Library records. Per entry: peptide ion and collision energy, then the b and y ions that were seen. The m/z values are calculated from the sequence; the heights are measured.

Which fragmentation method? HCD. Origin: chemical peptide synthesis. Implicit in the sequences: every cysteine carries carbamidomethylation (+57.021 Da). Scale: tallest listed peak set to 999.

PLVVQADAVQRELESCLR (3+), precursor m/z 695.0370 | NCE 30
175.119:84 y1
211.144:747 b2
310.213:400 b3
409.281:74 b4
535.266:74 y4
537.340:21 b5
645.335:42 y10++
664.308:21 y5
680.854:315 y11++
738.367:147 y12++
773.886:305 y13++
837.915:599 y14++
887.449:925 y15++
898.454:11 b16++
906.435:21 y7
936.983:999 y16++
993.525:221 y17++

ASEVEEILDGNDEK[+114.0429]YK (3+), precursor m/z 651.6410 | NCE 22
147.113:30 y1
159.076:310 b2
288.119:210 b3
310.176:80 y2
341.182:20 y4++
387.187:170 b4
398.695:10 y5++
455.717:30 y6++
484.228:100 y7++
516.230:70 b5
541.741:160 y8++
552.314:40 y3
598.283:280 y9++
645.273:110 b6
654.825:230 y10++
681.357:80 y4
719.346:300 y11++
758.357:150 b7
783.868:889 y12++
796.384:80 y5
833.402:979 y13++
871.441:30 b8
897.923:999 y14++
941.439:390 y15++
967.448:190 y7
986.468:20 b9
1082.475:280 y8
1195.559:160 y9
1308.643:30 y10
1437.686:20 y11

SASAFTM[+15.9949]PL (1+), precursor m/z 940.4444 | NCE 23
229.155:140 y2
317.146:20 b4
376.190:300 y3
464.214:70 b5
477.238:210 y4
565.262:130 b6
624.306:100 y5
695.343:60 y6
712.297:999 b7
782.375:60 y7
809.350:40 b8

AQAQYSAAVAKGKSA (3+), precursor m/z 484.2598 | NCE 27
136.074:10 Imm-Y
200.103:519 b2
271.140:60 b3
399.199:10 b4
401.743:20 y9++
445.259:70 y10++
526.790:240 y11++
561.336:70 y6
590.820:160 y12++
626.338:999 y13++
660.404:30 y7
690.367:20 y14++
731.441:50 y8
802.478:30 y9
889.510:70 y10
1052.573:70 y11

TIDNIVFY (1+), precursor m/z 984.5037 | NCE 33
182.081:30 y1
215.139:500 b2
329.150:110 y2
330.166:280 b3
444.209:999 b4
557.293:979 b5
656.361:150 b6

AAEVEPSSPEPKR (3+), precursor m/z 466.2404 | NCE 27
143.081:250 b2
175.119:20 y1
272.124:190 b3
313.685:50 y5++
357.201:60 y6++
371.193:40 b4
400.267:70 y3
400.717:50 y7++
449.243:999 y8++
500.235:20 b5
513.764:170 y9++
563.299:170 y10++
626.362:150 y5
627.820:220 y11++
663.338:50 y12++
713.394:50 y6
800.426:50 y7
897.479:200 y8
1026.521:20 y9

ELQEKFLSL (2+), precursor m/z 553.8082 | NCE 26
132.102:410 y1
219.134:999 y2
243.134:180 b2
332.218:50 y3
371.193:80 b3
432.745:150 y7++
488.261:30 b8++
489.287:70 y8++
500.235:40 b4
607.381:260 y5
628.330:50 b5
736.424:450 y6
775.398:130 b6
864.483:400 y7
888.483:330 b7
975.515:110 b8

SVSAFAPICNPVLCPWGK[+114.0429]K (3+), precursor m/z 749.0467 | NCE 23
147.113:10 y1
187.108:300 b2
274.140:80 b3
345.177:60 b4
365.206:30 y5++
389.251:10 y2
445.221:40 y6++
446.272:40 y3
492.245:60 b5
563.282:80 b6
599.824:50 y9++
632.351:10 y4
729.404:220 y5
736.860:30 y11++
841.929:999 y13++
877.447:470 y14++
889.435:120 y6
950.982:330 y15++
986.500:120 y16++
1002.519:100 y7
1030.016:669 y17++
1047.493:30 b10
1198.640:50 y9
1243.614:20 b12
1312.683:20 y10
1472.714:20 y11
1682.851:10 y13

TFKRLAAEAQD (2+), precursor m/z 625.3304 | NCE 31
134.045:110 y1
249.123:230 b2
262.103:649 y2
333.140:270 y3
359.224:20 b6++
394.742:120 b7++
459.264:480 b8++
462.183:50 y4
494.782:699 b9++
501.272:140 y9++
533.220:50 y5
533.319:160 b4
558.812:889 b10++
574.807:70 y10++
646.404:110 b5
717.441:430 b6
788.478:470 b7
873.442:110 y8
917.520:979 b8
988.557:999 b9
1001.537:170 y9
1116.616:30 b10

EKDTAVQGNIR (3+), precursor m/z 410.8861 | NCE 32
175.119:210 y1
258.145:70 b2
288.203:60 y2
294.167:20 y5++
373.172:60 b3
402.246:70 y3
459.267:999 y4
474.219:20 b4
545.257:190 b5
587.326:869 y5
644.325:40 b6
686.394:60 y6

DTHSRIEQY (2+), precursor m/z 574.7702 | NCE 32
182.081:290 y1
217.082:90 b2
299.141:70 b5++
310.140:50 y2
354.141:130 b3
355.683:40 b6++
420.204:270 b7++
441.173:60 b4
466.733:859 y7++
484.233:549 b8++
517.257:210 y8++
552.266:40 y4
597.274:190 b5
708.367:140 y5
710.358:80 b6
795.400:999 y6
839.401:519 b7
932.458:370 y7
967.459:190 b8

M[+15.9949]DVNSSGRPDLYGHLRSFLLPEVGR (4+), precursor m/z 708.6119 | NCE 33
175.119:108 y1
232.140:15 y2
263.070:338 b2
279.156:92 y5++
331.209:154 y3
362.138:215 b3
460.251:31 y4
557.304:215 y5
643.883:31 y11++
670.388:31 y6
712.412:31 y12++
728.068:46 y19+++
740.923:77 y13++
757.078:123 y20+++
783.472:31 y7
786.089:384 y21+++
822.454:15 y14++
824.103:999 y22+++
857.126:338 y23+++
867.436:15 b23+++
878.996:169 y15++
886.443:31 b24+++
895.468:230 y24+++
930.541:15 y8
936.510:31 y16++
985.036:123 y17++
1017.573:31 y9
1063.087:15 y18++

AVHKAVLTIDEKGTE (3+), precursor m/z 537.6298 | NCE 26
148.060:180 y1
171.113:110 b2
249.108:30 y2
303.690:60 b6++
306.130:10 y3
308.172:100 b3
339.651:30 y6++
360.232:460 b7++
396.193:270 y7++
410.756:500 b8++
434.225:100 y4
436.267:60 b4
446.717:150 y8++
467.298:230 b9++
503.259:50 y9++
507.304:70 b5
524.811:150 b10++
563.267:220 y5
589.332:20 b11++
606.372:190 b6
652.359:70 y12++
653.380:20 b12++
678.294:999 y6
681.891:20 b13++
719.456:210 b7
720.888:350 y13++
732.414:80 b14++
791.378:410 y7
820.504:200 b8
892.426:290 y8
1005.510:20 y9
1175.615:10 y11